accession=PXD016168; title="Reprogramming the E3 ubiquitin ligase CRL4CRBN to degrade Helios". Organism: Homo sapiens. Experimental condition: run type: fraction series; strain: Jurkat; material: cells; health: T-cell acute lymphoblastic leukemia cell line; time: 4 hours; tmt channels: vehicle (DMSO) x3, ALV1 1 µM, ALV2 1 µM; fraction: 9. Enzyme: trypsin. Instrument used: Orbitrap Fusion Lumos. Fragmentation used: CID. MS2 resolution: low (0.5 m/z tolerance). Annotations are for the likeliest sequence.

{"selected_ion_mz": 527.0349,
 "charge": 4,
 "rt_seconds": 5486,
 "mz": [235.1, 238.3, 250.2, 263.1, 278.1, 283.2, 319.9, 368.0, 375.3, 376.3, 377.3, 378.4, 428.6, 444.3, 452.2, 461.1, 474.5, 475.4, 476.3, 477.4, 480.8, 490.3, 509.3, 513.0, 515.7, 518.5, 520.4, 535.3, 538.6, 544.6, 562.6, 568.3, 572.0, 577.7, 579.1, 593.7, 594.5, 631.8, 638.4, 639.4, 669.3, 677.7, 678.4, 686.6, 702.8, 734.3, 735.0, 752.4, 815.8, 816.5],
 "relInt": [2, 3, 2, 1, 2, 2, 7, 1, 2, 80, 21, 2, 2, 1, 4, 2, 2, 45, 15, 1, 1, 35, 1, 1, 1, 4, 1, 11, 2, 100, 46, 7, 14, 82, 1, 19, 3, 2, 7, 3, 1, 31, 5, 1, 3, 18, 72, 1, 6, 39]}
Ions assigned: y1 at 376.3, y2 at 475.4, y2^2 at 238.3, y3 at 638.4, y3^2 at 319.9, b8^2 at 593.7, b10^2 at 677.7, b11^3 at 490.3, b12^2 at 815.8, b12^3 at 544.6, b13^3 at 577.7, b11^2 or y4-H2O at 734.3, y1 iso1 at 377.3, y2 iso1 at 476.3, y3 iso1 at 639.4
Top hit: (tmt)-C(cam)HGHFGLFPANYVK(tmt) (90%)
Modified residues: a TMT 6/10/11-plex tag on the N-terminus, carbamidomethylation on C1 and a TMT 6/10/11-plex tag on K14 | Formula: C93[13C]8H147N23[15N]2O22S | Calculated monoisotopic mass: 2104.1082 Da | Precursor error: +1.1 ppm | Cleavages seen: 5 of 13 | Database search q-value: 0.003 | Precursor neutral mass: 2104.110 Da | Order not fixed by the main ion series: C1-F8, P9-A10